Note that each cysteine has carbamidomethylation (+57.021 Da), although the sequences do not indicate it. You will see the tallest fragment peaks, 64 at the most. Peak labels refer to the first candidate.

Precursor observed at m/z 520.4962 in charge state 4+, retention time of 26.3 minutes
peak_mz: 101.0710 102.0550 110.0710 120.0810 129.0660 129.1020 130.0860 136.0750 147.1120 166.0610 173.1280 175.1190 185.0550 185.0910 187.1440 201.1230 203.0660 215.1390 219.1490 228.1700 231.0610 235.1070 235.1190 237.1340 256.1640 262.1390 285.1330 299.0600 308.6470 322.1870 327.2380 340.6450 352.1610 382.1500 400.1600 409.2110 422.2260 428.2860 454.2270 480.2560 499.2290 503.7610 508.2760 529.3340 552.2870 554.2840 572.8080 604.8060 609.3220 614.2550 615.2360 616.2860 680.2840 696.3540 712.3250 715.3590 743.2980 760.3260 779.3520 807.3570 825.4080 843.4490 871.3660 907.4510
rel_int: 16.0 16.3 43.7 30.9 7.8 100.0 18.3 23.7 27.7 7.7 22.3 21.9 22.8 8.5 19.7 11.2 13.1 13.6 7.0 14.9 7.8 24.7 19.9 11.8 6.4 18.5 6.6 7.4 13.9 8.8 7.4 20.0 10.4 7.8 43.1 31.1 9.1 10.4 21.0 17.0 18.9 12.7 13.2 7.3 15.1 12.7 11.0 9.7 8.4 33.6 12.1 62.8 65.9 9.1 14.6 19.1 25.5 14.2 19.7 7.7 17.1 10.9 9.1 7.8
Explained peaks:
y_1 +R: 175.1190
y_5: 680.2840
y_5++: 340.6450
y_6 +V: 779.3520
y_7 +K: 907.4510
y_7++: 454.2270
y_8++ +V: 503.7610
y_9++ +T: 554.2840
y_10++ +T: 604.8060
b_3 +DFH: 400.1600
b_4 +V: 499.2290
b_5 +D: 614.2550
b_6 +E: 743.2980
y_5-CH4SO: 616.2860
y_5-CH4SO++: 308.6470
y_6-CH4SO: 715.3590
y_7-CH4SO: 843.4490
y_7-CH4SO++: 422.2260
y_10-CH4SO++: 572.8080
b_3-H2O: 382.1500
a_2: 235.1070
int(VKV): 327.2380
int(HVD): 352.1610
int(TVKV): 428.2860
Q immonium: 101.0710
E immonium: 102.0550
H immonium: 110.0710
F immonium: 120.0810
Best candidate: DFHVDEQTTVKVPM[+15.9949]M[+15.9949]NR
Posterior probability: 0.99
Alternative assignments: none close
Monoisotopic mass: 2077.9561 Da
Error: -0.2 ppm
Share of listed intensity explained: 51%
Backbone bonds with an ion: 11 of 16
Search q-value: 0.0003
Protein: Alpha-1-antiproteinase (SERPINA1, P34955)
Protein positions: 229-245
Protein's organism: Bos taurus
Precursor neutral mass: 2077.956 Da

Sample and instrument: The study's record names Homo sapiens and Mycobacterium tuberculosis H37Rv. Sample details: material: exhaled breath condensate; extract: total protein, trypsin digest. Protease used: trypsin. Spectra were acquired on Q Exactive HF-X.